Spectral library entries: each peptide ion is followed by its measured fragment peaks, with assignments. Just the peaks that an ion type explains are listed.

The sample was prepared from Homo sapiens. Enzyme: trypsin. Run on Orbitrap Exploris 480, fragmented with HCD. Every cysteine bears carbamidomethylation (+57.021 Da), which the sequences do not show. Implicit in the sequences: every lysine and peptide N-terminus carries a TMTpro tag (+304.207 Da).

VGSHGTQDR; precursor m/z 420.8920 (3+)
m/z=110.071, intensity=999, label=immonium H
m/z=112.087, intensity=61, label=immonium R-NH3
m/z=158.092, intensity=70, label=y1-NH3
m/z=175.119, intensity=381, label=y1
m/z=195.087, intensity=43, label=internal HG
m/z=273.119, intensity=24, label=y2-NH3
m/z=305.214, intensity=87, label=tag ion
m/z=343.201, intensity=25, label=b4²⁺
m/z=348.164, intensity=25, label=y6-H2O²⁺
m/z=357.170, intensity=83, label=y6²⁺
m/z=376.288, intensity=41, label=a1
m/z=404.282, intensity=98, label=b1
m/z=418.204, intensity=34, label=y3
m/z=461.304, intensity=165, label=b2
m/z=519.252, intensity=75, label=y4
m/z=520.341, intensity=124, label=a3
m/z=530.325, intensity=83, label=b3-H2O
m/z=548.336, intensity=214, label=b3
m/z=558.262, intensity=61, label=y5-H2O
m/z=559.243, intensity=26, label=y5-NH3
m/z=576.273, intensity=428, label=y5
m/z=713.332, intensity=43, label=y6
m/z=857.385, intensity=132, label=y8
Match confidence: 99%

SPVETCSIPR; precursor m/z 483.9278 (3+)
m/z=112.087, intensity=153, label=immonium R-NH3
m/z=158.093, intensity=214, label=y1-NH3
m/z=175.119, intensity=999, label=y1
m/z=255.145, intensity=179, label=y2-NH3
m/z=272.172, intensity=286, label=y2
m/z=305.214, intensity=431, label=tag ion
m/z=392.247, intensity=689, label=b1
m/z=472.287, intensity=174, label=y4
m/z=588.367, intensity=207, label=b3
m/z=632.319, intensity=114, label=y5
m/z=733.368, intensity=131, label=y6
m/z=862.413, intensity=97, label=y7
Match confidence: 99%

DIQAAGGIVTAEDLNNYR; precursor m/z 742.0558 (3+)
m/z=136.076, intensity=301, label=immonium Y
m/z=175.119, intensity=586, label=y1
m/z=201.123, intensity=178, label=internal VT
m/z=305.214, intensity=429, label=tag ion
m/z=420.241, intensity=316, label=b1
m/z=505.330, intensity=170, label=a2
m/z=533.326, intensity=363, label=b2
m/z=661.384, intensity=572, label=b3
m/z=679.352, intensity=398, label=y5
m/z=732.421, intensity=401, label=b4
m/z=794.380, intensity=247, label=y6
m/z=803.457, intensity=215, label=b5
m/z=860.480, intensity=235, label=b6
m/z=917.501, intensity=999, label=b7
m/z=923.420, intensity=365, label=y7
m/z=994.459, intensity=381, label=y8
m/z=1095.506, intensity=631, label=y9
m/z=1194.575, intensity=365, label=y10
Match confidence: 99%

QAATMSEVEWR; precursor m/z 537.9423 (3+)
m/z=158.092, intensity=196, label=y1-NH3
m/z=159.092, intensity=168, label=immonium W
m/z=175.119, intensity=497, label=y1
m/z=217.082, intensity=163, label=internal SE
m/z=305.214, intensity=292, label=tag ion
m/z=344.172, intensity=217, label=y2-NH3
m/z=361.198, intensity=662, label=y2
m/z=405.278, intensity=112, label=a1
m/z=433.273, intensity=967, label=b1
m/z=476.315, intensity=136, label=a2
m/z=490.241, intensity=212, label=y3
m/z=504.310, intensity=999, label=b2
m/z=575.347, intensity=724, label=b3
m/z=589.309, intensity=410, label=y4
m/z=658.384, intensity=315, label=b4-H2O
m/z=676.395, intensity=396, label=b4
m/z=718.352, intensity=215, label=y5
m/z=805.384, intensity=730, label=y6
m/z=936.424, intensity=191, label=y7
m/z=1037.472, intensity=112, label=y8
Match confidence: 99%